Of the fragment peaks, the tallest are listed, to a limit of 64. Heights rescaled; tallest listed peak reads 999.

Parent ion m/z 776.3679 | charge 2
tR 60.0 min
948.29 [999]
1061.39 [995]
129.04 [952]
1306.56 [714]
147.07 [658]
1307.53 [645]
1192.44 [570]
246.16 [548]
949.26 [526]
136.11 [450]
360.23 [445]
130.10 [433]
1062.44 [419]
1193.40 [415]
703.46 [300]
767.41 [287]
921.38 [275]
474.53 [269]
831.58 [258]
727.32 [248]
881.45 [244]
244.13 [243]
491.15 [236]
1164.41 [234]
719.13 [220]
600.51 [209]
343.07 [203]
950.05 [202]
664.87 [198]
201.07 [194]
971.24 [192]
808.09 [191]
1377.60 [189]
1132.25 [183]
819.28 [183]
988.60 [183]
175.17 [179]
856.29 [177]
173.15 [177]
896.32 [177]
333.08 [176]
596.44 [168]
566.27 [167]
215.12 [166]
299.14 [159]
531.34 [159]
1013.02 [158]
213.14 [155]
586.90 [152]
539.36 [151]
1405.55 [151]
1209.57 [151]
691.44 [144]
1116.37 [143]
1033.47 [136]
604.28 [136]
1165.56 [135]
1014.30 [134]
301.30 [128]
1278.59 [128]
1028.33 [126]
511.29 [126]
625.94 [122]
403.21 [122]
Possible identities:
1. (pyro)-QMREYQELMNVK (prob. 99%)
Chemical formula: C66H106N18O21S2 | Calculated mass: 1550.7221 Da | Bond coverage: 6 of 11 | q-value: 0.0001
Labelled peaks: 129.04 y1-18 | 136.11 imm Y | 147.07 y1 | 215.12 a2 | 246.16 y2 | 343.07 y3-17 | 360.23 y3 | 491.15 y4 | 511.29 b4-17 | 531.34 b8(2+) | 604.28 y5 | 703.46 b11(2+) | 767.41 precursor-18(2+) | 819.28 b6 | 948.29 b7 | 949.26 b7 iso1 | 1033.47 a8 | 1061.39 b8 | 1062.44 b8 iso1 | 1192.44 b9 | 1193.40 b9 iso1 | 1306.56 b10 | 1307.53 b10 iso1 | 1377.60 a11 | 1405.55 b11

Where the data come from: Taxon: Xenopus laevis. enzyme=trypsin. MS instrument: Orbitrap Fusion | fragmentation: HCD. Low-resolution MS/MS; allow 0.5 m/z on fragment masses.